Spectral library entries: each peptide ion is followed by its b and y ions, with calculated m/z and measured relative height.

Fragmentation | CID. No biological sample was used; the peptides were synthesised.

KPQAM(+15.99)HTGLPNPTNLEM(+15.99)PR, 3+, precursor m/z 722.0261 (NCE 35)
226.155:1% [b2]
272.172:3% [y2]
355.176:1% [b6(2+)]
405.700:2% [b7(2+)]
419.207:4% [y3]
425.251:4% [b4]
434.211:5% [b8(2+)]
487.242:25% [y8(2+)]
490.753:32% [b9(2+)]
539.279:3% [b10(2+)]
544.264:3% [y9(2+)]
548.250:9% [y4]
572.286:2% [b5]
592.790:92% [y10(2+)]
596.301:40% [b11(2+)]
644.827:7% [b12(2+)]
649.332:2% [y11(2+)]
661.334:7% [y5]
677.843:2% [y12(2+)]
695.351:29% [b13(2+)]
709.345:4% [b6]
752.372:5% [b14(2+)]
775.377:11% [y6]
796.896:1% [y14(2+)]
808.914:9% [b15(2+)]
810.393:1% [b7]
867.414:3% [b8]
870.414:1% [y15(2+)]
873.436:3% [b16(2+)]
876.424:5% [y7]
946.953:5% [b17(2+)]
969.962:4% [y17(2+)]
973.477:46% [y8]
980.498:100% [b9]
1018.488:2% [y18(2+)]
1087.520:4% [y9]
1184.573:20% [y10]
1191.594:5% [b11]
1354.678:1% [y12]

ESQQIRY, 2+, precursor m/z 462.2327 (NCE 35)
182.081:20% [y1]
338.182:100% [y2]
345.140:7% [b3]
354.195:9% [y5(2+)]
371.696:7% [b6(2+)]
451.266:28% [y3]
473.199:1% [b4]
579.325:17% [y4]
586.283:4% [b5]
707.383:6% [y5]
742.384:13% [b6]

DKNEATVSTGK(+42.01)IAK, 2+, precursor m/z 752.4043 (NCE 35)
218.150:3% [y2]
244.129:12% [b2]
331.234:9% [y3]
358.172:7% [b3]
379.688:2% [b7(2+)]
487.215:11% [b4]
501.340:5% [y4]
502.238:3% [b10(2+)]
509.301:1% [y10(2+)]
558.361:40% [y5]
587.291:19% [b11(2+)]
630.843:5% [y12(2+)]
643.833:2% [b12(2+)]
659.409:67% [y6]
679.352:2% [b13(2+)]
694.891:73% [y13(2+)]
746.441:63% [y7]
758.368:1% [b7]
845.400:48% [b8]
946.448:93% [b9]
1003.469:1% [b10]
1017.594:77% [y10]
1146.636:35% [y11]
1173.575:100% [b11]
1260.679:48% [y12]
1286.659:15% [b12]
1357.696:16% [b13]

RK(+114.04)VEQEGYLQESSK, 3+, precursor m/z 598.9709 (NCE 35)
234.145:5% [y2]
249.661:3% [b3(2+)]
289.643:1% [y5(2+)]
314.182:5% [b4(2+)]
321.177:14% [y3]
346.185:10% [y6(2+)]
378.212:20% [b5(2+)]
399.246:4% [b2]
427.716:9% [y7(2+)]
442.733:42% [b6(2+)]
450.219:36% [y4]
456.227:7% [y8(2+)]
471.244:36% [b7(2+)]
498.315:20% [b3]
520.748:19% [y9(2+)]
552.775:100% [b8(2+)]
578.278:76% [y5]
584.778:14% [y10(2+)]
609.317:49% [b9(2+)]
627.357:28% [b4]
649.299:2% [y11(2+)]
673.347:36% [b10(2+)]
691.362:98% [y6]
698.833:6% [y12(2+)]
737.868:28% [b11(2+)]
755.416:17% [b5]
781.384:26% [b12(2+)]
819.902:3% [y13(2+)]
824.900:8% [b13(2+)]
854.425:30% [y7]
884.458:10% [b6]
911.447:72% [y8]
941.480:8% [b7]
1040.490:16% [y9]
1104.543:4% [b8]
1168.548:1% [y10]

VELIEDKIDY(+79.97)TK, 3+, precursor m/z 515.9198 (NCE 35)
229.118:21% [b2]
303.612:1% [y4(2+)]
342.202:6% [b3]
360.154:2% [y5(2+)]
414.229:2% [b7(2+)]
424.202:3% [y6(2+)]
455.286:3% [b4]
470.771:2% [b8(2+)]
481.715:6% [y7(2+)]
491.190:2% [y3]
546.236:7% [y8(2+)]
584.329:4% [b5]
602.779:32% [y9(2+)]
606.217:4% [y4]
659.321:100% [y10(2+)]
700.323:3% [b11(2+)]
719.301:2% [y5]
723.842:17% [y11(2+)]
827.451:3% [b7]

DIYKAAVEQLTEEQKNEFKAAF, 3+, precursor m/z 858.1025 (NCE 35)
292.166:17% [y5(2+)]
296.160:2% [b5(2+)]
308.160:9% [y3]
331.679:4% [b6(2+)]
356.687:11% [y6(2+)]
381.213:6% [b7(2+)]
392.182:13% [b3]
413.708:6% [y7(2+)]
436.255:21% [y4]
445.735:8% [b8(2+)]
477.756:15% [y8(2+)]
509.764:11% [b9(2+)]
520.277:13% [b4]
541.785:11% [y9(2+)]
566.306:17% [b10(2+)]
583.324:26% [y5]
591.314:34% [b5]
606.306:8% [y10(2+)]
616.830:13% [b11(2+)]
662.351:43% [b6]
670.828:23% [y11(2+)]
681.351:19% [b12(2+)]
712.366:36% [y6]
721.352:21% [y12(2+)]
745.872:15% [b13(2+)]
761.419:77% [b7]
777.894:25% [y13(2+)]
809.902:40% [b14(2+)]
826.409:77% [y7]
841.923:49% [y14(2+)]
873.949:23% [b15(2+)]
890.462:25% [b8]
906.444:43% [y15(2+)]
930.971:17% [b16(2+)]
954.504:25% [y8]
955.978:38% [y16(2+)]
991.497:68% [y17(2+)]
995.492:58% [b17(2+)]
1018.520:100% [b9]
1027.016:74% [y18(2+)]
1069.026:32% [b18(2+)]
1082.563:26% [y9]
1091.063:47% [y19(2+)]
1131.604:42% [b10]
1133.073:38% [b19(2+)]
1168.592:13% [b20(2+)]
1172.595:40% [y20(2+)]
1204.111:19% [b21(2+)]
1211.605:11% [y10]
1229.137:9% [y21(2+)]
1232.652:34% [b11]
1340.648:11% [y11]
1361.695:9% [b12]
1441.696:6% [y12]
1490.737:8% [b13]
1554.780:2% [y13]
1618.796:6% [b14]

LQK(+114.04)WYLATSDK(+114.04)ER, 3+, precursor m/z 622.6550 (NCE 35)
175.119:2% [y1]
242.150:24% [b2]
242.648:5% [b3(2+)]
273.653:2% [y3(2+)]
304.162:17% [y2]
331.167:2% [y4(2+)]
374.683:20% [y5(2+)]
417.219:10% [b5(2+)]
425.207:46% [y6(2+)]
460.725:47% [y7(2+)]
473.761:30% [b6(2+)]
484.288:27% [b3]
509.279:43% [b7(2+)]
517.267:16% [y8(2+)]
546.299:45% [y3]
559.803:34% [b8(2+)]
598.799:15% [y9(2+)]
603.319:34% [b9(2+)]
660.833:6% [b10(2+)]
661.326:72% [y4]
670.367:11% [b4]
691.839:16% [y10(2+)]
748.358:89% [y5]
781.902:24% [b11(2+)]
812.908:69% [y11(2+)]
833.430:20% [b5]
846.423:28% [b12(2+)]
849.406:100% [y6]
876.937:12% [y12(2+)]
920.443:46% [y7]
946.515:23% [b6]
1017.552:22% [b7]
1033.527:8% [y8]
1118.599:3% [b8]
1196.591:2% [y9]

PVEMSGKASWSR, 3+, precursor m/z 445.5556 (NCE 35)
175.119:3% [y1]
197.128:10% [b2]
262.151:3% [y2]
326.171:5% [b3]
365.184:2% [b7(2+)]
367.701:4% [y6(2+)]
396.212:5% [y7(2+)]
400.702:7% [b8(2+)]
439.728:18% [y8(2+)]
457.212:2% [b4]
505.248:19% [y9(2+)]
535.262:13% [y4]
537.258:7% [b10(2+)]
544.244:3% [b5]
569.769:100% [y10(2+)]
580.774:1% [b11(2+)]
601.265:6% [b6]
606.299:17% [y5]
619.303:40% [y11(2+)]
729.360:3% [b7]
734.394:1% [y6]
878.448:1% [y8]

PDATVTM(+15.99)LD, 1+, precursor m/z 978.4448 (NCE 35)
284.124:5% [b3]
385.172:6% [b4]
394.164:3% [y3]
484.240:24% [b5]
495.212:32% [y4]
585.288:25% [b6]
594.280:8% [y5]
695.328:12% [y6]
732.323:42% [b7]
766.365:14% [y7]
845.407:100% [b8]
881.392:1% [y8]

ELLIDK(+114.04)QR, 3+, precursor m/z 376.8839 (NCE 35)
175.119:3% [y1]
273.161:17% [y3(2+)]
303.178:7% [y2]
330.675:100% [y4(2+)]
387.217:36% [y5(2+)]
443.759:12% [y6(2+)]
469.302:2% [b4]

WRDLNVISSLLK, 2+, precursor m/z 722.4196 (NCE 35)
260.197:21% [y2]
330.718:1% [y6(2+)]
343.188:14% [b2]
373.281:9% [y3]
392.709:4% [b6(2+)]
449.251:18% [b7(2+)]
458.215:14% [b3]
460.313:18% [y4]
492.767:3% [b8(2+)]
536.283:15% [b9(2+)]
547.345:49% [y5]
571.299:11% [b4]
592.825:9% [b10(2+)]
629.380:4% [y11(2+)]
649.367:8% [b11(2+)]
660.429:24% [y6]
685.342:16% [b5]
759.497:9% [y7]
784.410:49% [b6]
873.540:6% [y8]
897.494:65% [b7]
984.526:25% [b8]
986.624:20% [y9]
1071.558:38% [b9]
1101.651:30% [y10]
1184.642:100% [b10]
1297.726:96% [b11]

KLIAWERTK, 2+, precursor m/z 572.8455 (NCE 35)
242.186:5% [b2]
248.160:2% [y2]
355.270:10% [b3]
360.195:2% [y5(2+)]
395.714:4% [y6(2+)]
404.262:14% [y3]
426.307:14% [b4]
449.269:2% [b7(2+)]
452.256:20% [y7(2+)]
499.793:6% [b8(2+)]
508.798:100% [y8(2+)]
533.304:16% [y4]
612.387:7% [b5]
719.383:38% [y5]
741.429:7% [b6]
790.421:54% [y6]
897.531:3% [b7]
903.505:48% [y7]
998.578:5% [b8]
1016.589:25% [y8]

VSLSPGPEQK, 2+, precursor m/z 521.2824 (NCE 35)
187.108:26% [b2]
275.171:3% [y2]
300.192:23% [b3]
328.174:29% [y6(2+)]
371.690:3% [y7(2+)]
387.224:41% [b4]
428.232:69% [y8(2+)]
471.748:5% [y9(2+)]
484.277:6% [b5]
501.267:15% [y4]
541.298:2% [b6]
558.288:5% [y5]
638.351:4% [b7]
655.341:100% [y6]
742.373:65% [y7]
767.393:5% [b8]
855.457:57% [y8]
895.452:13% [b9]

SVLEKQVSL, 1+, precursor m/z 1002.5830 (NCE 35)
300.192:1% [b3]
429.234:12% [b4]
446.261:2% [y4]
557.329:11% [b5]
574.356:10% [y5]
685.388:50% [b6]
703.398:8% [y6]
784.456:100% [b7]
816.483:10% [y7]
871.488:32% [b8]